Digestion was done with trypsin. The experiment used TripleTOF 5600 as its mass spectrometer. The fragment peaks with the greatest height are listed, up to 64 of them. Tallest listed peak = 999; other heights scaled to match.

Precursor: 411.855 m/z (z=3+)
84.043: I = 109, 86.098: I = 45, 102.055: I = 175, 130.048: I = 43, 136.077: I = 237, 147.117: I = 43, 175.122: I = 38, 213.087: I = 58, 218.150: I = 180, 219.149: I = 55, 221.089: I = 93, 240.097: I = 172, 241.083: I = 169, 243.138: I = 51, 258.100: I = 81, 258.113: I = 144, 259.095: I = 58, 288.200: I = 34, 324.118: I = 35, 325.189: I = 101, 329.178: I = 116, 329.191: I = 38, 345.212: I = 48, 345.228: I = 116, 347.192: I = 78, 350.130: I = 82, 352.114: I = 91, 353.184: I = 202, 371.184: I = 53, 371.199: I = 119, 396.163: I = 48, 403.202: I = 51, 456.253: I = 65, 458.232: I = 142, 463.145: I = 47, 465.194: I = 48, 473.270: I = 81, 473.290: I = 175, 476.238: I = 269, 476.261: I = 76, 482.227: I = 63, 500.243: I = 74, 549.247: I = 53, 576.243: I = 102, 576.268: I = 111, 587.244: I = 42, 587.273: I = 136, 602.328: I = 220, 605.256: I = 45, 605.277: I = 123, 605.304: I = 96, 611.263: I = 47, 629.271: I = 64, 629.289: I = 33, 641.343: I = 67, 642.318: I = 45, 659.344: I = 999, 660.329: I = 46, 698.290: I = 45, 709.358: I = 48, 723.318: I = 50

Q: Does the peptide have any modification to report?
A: No.

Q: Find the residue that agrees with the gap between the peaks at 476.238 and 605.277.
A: Observed difference: 129.039. Matching residue: glutamate (E). Residue mass: 129.043.

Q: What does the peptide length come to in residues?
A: Peptide length = 10 residues.

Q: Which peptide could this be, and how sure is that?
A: EQLEEEEEAK
Probability correct: 99%

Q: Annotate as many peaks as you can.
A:
mz,ion
218.150,y2
347.192,y3
476.238,y4
605.277,y5
258.113,b2
371.199,b3
500.243,b4
629.271,b5
329.178,y3-H2O
458.232,y4-H2O
587.273,y5-H2O
240.097,b2-H2O
241.083,b2-NH3
353.184,b3-H2O
482.227,b4-H2O
611.263,b5-H2O
102.055,a1
84.043,imm. E-H2O
86.098,imm. L/I

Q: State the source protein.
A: Myosin-9 (MYH9, P35579), residues 1343 to 1352.

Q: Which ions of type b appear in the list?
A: b2, b3, b4 and b5.

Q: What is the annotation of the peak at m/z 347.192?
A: Ion y3 is the peak at m/z 347.192: the last 3 residues (EAK), charge 1+.